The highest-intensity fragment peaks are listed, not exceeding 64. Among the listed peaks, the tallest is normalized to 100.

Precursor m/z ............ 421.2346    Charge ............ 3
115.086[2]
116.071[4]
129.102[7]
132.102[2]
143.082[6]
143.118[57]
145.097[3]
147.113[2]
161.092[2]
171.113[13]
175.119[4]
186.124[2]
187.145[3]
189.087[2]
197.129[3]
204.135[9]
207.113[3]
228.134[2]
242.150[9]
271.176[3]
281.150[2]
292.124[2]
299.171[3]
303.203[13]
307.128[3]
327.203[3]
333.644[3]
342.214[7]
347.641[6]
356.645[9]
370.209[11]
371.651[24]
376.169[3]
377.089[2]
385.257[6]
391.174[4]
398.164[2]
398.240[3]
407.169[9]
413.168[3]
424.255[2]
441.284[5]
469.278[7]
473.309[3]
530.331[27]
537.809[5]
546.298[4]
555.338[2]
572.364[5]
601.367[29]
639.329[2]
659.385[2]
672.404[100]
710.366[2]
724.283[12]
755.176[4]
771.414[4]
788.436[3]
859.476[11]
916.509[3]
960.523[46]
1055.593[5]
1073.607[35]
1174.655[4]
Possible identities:
  STLTASEIRQR (99%)
PTMs: none
Elemental formula: C51H92N18O19
Precursor mass error: +2.7 ppm
Intensity explained: 21%
Protein: Alanine--tRNA ligase, cytoplasmic (AARS1, P49588)
Protein positions: 3-13
Taxon: Homo sapiens
Measured neutral mass: 1260.682 Da
Peak annotations: 960.52 [y8], 1073.61 [y9], 859.48 [y7], 1055.59 [y9-18], 572.36 [y4], 771.41 [y6-17], 1174.66 [y10], 175.12 [y1], 788.44 [y6], 161.09 [a2], 189.09 [b2], 555.34 [y4-17]
Likely also present: AVAAGGLVGK [z=2] - 147.11 [y1], 171.11 [b2], 204.14 [y2], 242.15 [b3], 303.20 [y3], 370.21 [b5], 473.31 [y5], 530.33 [y6], 601.37 [y7], 672.40 [y8]

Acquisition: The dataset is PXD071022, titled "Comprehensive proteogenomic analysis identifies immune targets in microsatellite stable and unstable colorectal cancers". Material from Homo sapiens was analysed. Experimental condition: material: primary tumor tissue (colon); clinical group: gastrointestinal stromal tumor; extract: HLA class I peptides (W6/32 immunoprecipitation). Peptides analyzed as is, no protease digest. The peptides were measured on Orbitrap Ascend.